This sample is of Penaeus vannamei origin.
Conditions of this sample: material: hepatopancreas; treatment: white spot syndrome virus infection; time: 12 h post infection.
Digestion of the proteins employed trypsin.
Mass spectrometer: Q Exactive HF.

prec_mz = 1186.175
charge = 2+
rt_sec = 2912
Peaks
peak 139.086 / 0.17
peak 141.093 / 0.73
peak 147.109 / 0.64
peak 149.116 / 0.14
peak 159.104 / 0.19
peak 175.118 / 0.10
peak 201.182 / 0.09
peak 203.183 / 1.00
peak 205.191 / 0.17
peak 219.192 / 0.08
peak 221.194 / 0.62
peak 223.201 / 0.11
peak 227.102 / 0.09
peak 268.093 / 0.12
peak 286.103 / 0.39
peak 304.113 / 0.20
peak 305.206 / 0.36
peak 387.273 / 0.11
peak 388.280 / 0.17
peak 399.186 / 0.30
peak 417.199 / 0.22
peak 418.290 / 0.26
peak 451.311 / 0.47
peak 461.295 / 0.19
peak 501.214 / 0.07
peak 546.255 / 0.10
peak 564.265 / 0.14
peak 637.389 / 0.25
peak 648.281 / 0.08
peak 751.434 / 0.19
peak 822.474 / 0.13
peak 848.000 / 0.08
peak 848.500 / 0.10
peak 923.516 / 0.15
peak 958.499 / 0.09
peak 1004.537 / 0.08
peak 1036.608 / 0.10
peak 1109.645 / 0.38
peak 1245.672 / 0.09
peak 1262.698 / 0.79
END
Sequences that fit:
1. DSTLFIK[iTRAQ8plex]PELTANWK[iTRAQ8plex] (0.99)
Mods: an iTRAQ 8-plex tag on K7 and an iTRAQ 8-plex tag on K15
Elemental formula: C96[13C]14H175N25[15N]2O30
Calculated monoisotopic mass: 2370.3409 Da
Share of listed intensity explained: 43%
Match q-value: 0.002
Stretches of unproven order: D1-T3, P8-E9
Annotation: 451.31 -> y1 | 637.39 -> y2 | 751.43 -> y3 | 822.47 -> y4 | 923.52 -> y5 | 1036.61 -> y6 | 1262.70 -> y8 | 848.00 -> y9++ | 304.11 -> b3 | 417.20 -> b4 | 564.27 -> b5 | 1109.65 -> b7 | 1245.67 -> y8-NH3 | 286.10 -> b3-H2O | 399.19 -> b4-H2O | 546.26 -> b5-H2O | 227.10 -> int(PE) | 848.50 -> y9++ isotope